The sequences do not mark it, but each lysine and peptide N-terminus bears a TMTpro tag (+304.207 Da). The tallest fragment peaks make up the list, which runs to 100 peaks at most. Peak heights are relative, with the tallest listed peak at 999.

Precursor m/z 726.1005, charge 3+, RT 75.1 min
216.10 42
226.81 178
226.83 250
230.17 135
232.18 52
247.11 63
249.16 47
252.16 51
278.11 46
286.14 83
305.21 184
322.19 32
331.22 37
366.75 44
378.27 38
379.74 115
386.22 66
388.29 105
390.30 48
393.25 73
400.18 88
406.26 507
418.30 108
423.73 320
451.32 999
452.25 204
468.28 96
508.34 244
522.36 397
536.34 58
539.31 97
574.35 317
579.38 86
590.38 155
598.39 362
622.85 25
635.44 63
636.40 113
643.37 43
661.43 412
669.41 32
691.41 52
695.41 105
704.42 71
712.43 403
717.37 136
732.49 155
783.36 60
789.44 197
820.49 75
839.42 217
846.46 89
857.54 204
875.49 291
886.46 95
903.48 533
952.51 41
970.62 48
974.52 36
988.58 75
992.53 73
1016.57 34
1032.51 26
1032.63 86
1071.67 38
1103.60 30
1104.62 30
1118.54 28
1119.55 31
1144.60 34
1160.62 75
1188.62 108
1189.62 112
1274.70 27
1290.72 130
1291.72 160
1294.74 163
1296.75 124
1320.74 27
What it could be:
  TAIAPVITIDGPSGAGK: 99%
Matched intensity: 28%
Backbone bonds with an ion: 11 of 16
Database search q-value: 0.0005
Observed mass: 2175.280 Da
Interpreted peaks: 451.32 [y1], 406.26 [b1], 508.34 [y2], 857.54 [b6], 305.21 [whole tag], 590.38 [b3], 636.40 [y4], 579.38 [y3], 286.14 [int(IDG)], 820.49 [y6], 992.53 [y8], 970.62 [b7], 216.10 [int(SGA)], 1071.67 [b8], 378.27 [a1], 974.52 [y8-H2O]

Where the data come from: Peptides were produced with trypsin as the protease. Data were collected on Orbitrap Fusion Lumos.